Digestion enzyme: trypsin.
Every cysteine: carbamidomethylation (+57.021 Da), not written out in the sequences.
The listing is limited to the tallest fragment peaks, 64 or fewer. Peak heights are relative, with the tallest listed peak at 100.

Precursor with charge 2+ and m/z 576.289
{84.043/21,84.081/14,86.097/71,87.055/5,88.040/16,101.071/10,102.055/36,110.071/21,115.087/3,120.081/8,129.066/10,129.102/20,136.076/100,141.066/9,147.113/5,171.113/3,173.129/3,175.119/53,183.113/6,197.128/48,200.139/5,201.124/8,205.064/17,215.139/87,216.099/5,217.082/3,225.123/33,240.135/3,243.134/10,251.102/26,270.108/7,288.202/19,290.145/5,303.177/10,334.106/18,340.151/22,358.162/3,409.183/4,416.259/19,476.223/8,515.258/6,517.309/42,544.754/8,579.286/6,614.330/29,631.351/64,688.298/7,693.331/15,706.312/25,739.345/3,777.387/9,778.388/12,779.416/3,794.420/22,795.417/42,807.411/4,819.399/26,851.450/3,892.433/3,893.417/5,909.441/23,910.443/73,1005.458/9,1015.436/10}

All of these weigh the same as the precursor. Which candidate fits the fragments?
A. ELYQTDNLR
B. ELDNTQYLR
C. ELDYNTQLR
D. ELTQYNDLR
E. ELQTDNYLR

C, peptide ELDYNTQLR. Matched fragment ions of the b and y series: 4 for A, 6 for B, 9 for C, 4 for D and 4 for E.

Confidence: confident, 99%
Annotation:
- Imm-E-H2O, 84.043
- Imm-L/I, 86.097
- Imm-N, 87.055
- Imm-D, 88.040
- Imm-Q, 101.071
- a(1), 102.055
- Imm-Y, 136.076
- y(1), 175.119
- a(2), 215.139
- int(NT), 216.099
- b(2)-H2O, 225.123
- b(2), 243.134
- y(2), 288.202
- b(3)-H2O, 340.151
- b(3), 358.162
- y(3), 416.259
- y(4), 517.309
- y(5)-NH3, 614.330
- y(5), 631.351
- y(6)-NH3, 777.387
- y(6), 794.420
- y(7), 909.441